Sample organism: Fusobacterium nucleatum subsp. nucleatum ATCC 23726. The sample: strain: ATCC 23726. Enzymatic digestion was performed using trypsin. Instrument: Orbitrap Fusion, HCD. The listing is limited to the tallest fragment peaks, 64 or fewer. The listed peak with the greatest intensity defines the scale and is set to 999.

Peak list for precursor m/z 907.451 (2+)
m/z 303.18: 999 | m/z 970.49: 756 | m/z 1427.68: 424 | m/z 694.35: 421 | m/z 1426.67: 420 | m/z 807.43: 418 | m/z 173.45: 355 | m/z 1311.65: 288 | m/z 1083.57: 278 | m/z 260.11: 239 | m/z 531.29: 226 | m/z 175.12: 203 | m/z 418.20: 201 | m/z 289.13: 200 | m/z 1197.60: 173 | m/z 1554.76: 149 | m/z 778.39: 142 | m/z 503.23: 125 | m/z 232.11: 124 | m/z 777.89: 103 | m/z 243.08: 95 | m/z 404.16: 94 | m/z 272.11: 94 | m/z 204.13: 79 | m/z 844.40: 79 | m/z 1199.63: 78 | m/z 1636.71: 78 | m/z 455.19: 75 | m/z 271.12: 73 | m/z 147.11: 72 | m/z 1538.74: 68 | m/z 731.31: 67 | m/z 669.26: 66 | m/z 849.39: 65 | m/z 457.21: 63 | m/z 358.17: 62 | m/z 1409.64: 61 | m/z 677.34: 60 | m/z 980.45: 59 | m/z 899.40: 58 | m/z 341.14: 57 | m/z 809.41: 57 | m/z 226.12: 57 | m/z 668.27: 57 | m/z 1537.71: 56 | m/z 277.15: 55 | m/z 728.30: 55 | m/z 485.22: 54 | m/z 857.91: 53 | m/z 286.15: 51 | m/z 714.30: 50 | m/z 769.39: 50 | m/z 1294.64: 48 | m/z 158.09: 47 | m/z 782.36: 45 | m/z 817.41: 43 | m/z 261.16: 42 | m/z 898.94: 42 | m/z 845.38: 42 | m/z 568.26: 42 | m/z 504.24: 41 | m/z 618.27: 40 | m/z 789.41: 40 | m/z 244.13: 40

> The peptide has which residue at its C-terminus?
Residue: arginine (R).

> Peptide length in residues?
It contains 15 residues.

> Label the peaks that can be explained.
175.12 [y1], 303.18 [y3], 418.20 [y4], 531.29 [y5], 694.35 [y6], 807.43 [y7], 970.49 [y8], 1083.57 [y9], 1311.65 [y11], 1426.67 [y12], 777.89 [y13²⁺], 857.91 [y14²⁺], 260.11 [b2], 503.23 [b4], 731.31 [b6], 844.40 [b7], 504.24 [b8²⁺], 158.09 [y1-NH3], 286.15 [y3-NH3], 1294.64 [y11-NH3], 769.39 [y13-NH3²⁺], 849.39 [y14-NH3²⁺], 485.22 [b4-H2O], 714.30 [b6-NH3], 232.11 [a2], 898.94 [parent-NH3²⁺], 244.13 [internal KD], 289.13 [internal C(cam)K], 358.17 [internal KDN], 404.16 [internal C(cam)KD], 778.39 [y13²⁺ 13C], 1427.68 [y12 13C]

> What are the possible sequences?
VC(cam)KDNNLYLYLDGAR
Confidence: very strong, 99%

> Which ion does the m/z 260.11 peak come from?
m/z 260.11 is assigned as b2, that is, the first 2 residues (VC), charge 1+.

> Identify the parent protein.
Beta-eliminating lyase (ltaE, D5RDS2), residues 158 to 172.

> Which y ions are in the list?
y1, y3, y4, y5, y6, y7, y8, y9, y11, y12, y13 and y14.